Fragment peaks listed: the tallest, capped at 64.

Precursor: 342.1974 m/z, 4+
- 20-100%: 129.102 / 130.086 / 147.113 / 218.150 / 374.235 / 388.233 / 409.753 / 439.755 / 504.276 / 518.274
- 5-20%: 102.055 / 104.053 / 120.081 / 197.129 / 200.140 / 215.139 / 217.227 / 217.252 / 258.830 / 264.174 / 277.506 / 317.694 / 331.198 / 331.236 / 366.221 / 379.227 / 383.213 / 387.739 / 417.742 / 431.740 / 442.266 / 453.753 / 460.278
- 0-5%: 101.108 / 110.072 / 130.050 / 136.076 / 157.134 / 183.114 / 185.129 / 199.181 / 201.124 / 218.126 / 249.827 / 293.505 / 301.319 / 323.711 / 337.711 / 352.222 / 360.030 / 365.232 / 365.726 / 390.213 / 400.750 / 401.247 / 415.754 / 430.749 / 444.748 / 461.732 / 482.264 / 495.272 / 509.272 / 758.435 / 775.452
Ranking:
- ITRRFTMELAK (high, 99%)
PTMs: none | Molecular formula: C60H104N18O16S | Monoisotopic mass: 1364.7598 Da | Cleavages seen: 8 of 10 | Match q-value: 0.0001 | From protein: Glutamate dehydrogenase 1, mitochondrial (Glud1, P26443) | Residues: 201-211 | Taxon: Mus musculus | Measured neutral mass: 1364.760 Da | Order taken from the database: I1-T2
Fragment matches: 147.113 -> y1 | 218.150 -> y2 | 129.102 -> y1-H2O | 388.233 -> b6^2+ | 130.086 -> y1-NH3 | 518.274 -> b8^2+ | 453.753 -> b7^2+ | 442.266 -> y4-H2O | 102.055 -> immonium E | 331.236 -> y3 | 379.227 -> b6-H2O^2+ | 104.053 -> immonium M | 120.081 -> immonium F | 200.140 -> y2-H2O | 460.278 -> y4 | 264.174 -> b4^2+ | 215.139 -> b2 | 197.129 -> b2-H2O | 758.435 -> b6-NH3 | 201.124 -> y2-NH3 | 157.134 -> int. LA-CO | 509.272 -> b8-H2O^2+ | 185.129 -> int. LA | 337.711 -> b5^2+ | 101.108 -> immonium K | 775.452 -> b6 | 444.748 -> b7-H2O^2+

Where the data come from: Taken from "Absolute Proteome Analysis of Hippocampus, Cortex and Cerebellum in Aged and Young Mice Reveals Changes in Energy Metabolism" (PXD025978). Taxonomy: Mus musculus. Conditions of this sample: strain: C57BL/10J; extract: SDS lysate, MED FASP LysC and trypsin digest. The digesting enzyme was trypsin. Instrument = Q Exactive HF; fragmentation = HCD.